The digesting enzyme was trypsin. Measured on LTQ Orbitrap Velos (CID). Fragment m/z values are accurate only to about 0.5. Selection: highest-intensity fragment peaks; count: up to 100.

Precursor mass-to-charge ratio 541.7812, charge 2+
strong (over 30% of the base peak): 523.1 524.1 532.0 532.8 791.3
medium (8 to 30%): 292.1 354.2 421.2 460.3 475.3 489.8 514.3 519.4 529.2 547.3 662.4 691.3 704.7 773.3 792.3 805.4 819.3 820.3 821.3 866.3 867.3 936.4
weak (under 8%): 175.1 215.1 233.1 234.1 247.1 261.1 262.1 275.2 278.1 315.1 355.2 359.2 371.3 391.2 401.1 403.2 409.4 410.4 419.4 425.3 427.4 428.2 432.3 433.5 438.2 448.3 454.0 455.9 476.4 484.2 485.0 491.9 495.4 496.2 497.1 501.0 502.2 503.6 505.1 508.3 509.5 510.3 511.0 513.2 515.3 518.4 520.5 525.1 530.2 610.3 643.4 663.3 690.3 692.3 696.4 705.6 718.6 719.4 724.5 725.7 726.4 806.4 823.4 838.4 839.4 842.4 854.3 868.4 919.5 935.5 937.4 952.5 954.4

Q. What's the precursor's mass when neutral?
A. The neutral mass is 1081.548 Da, from (m/z − 1.00728) × 2.

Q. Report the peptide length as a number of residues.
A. 9 amino acid residues.

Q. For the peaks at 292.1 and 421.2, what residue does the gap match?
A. Spacing 129.1 -> glutamate (E), residue mass 129.0.

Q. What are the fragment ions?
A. y7 = 791.3 | y8++ = 460.3 | y6 = 662.4 | y7 isotope = 792.3 | b2 = 292.1 | b7 = 805.4 | y5-H2O = 529.2 | b8 = 936.4 | y7-H2O = 773.3 | y5 = 547.3 | b3 = 421.2 | y2-NH3 = 261.1 | y2 = 278.1 | b8 isotope = 937.4 | y6 isotope = 663.3 | b2-NH3 = 275.2 | b7 isotope = 806.4 | b3-H2O = 403.2 | y3 = 391.2

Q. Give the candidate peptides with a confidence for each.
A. {"YKEDVGIMK": "99%"}

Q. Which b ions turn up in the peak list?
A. b2, b3, b7 and b8.

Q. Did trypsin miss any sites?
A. Missed cleavages: 1; C-terminal to K2.

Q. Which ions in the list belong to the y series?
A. y2, y3, y5, y6, y7 and y8.

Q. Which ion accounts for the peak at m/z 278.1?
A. That peak, m/z 278.1, is y2: the last 2 residues (MK), charge 1+.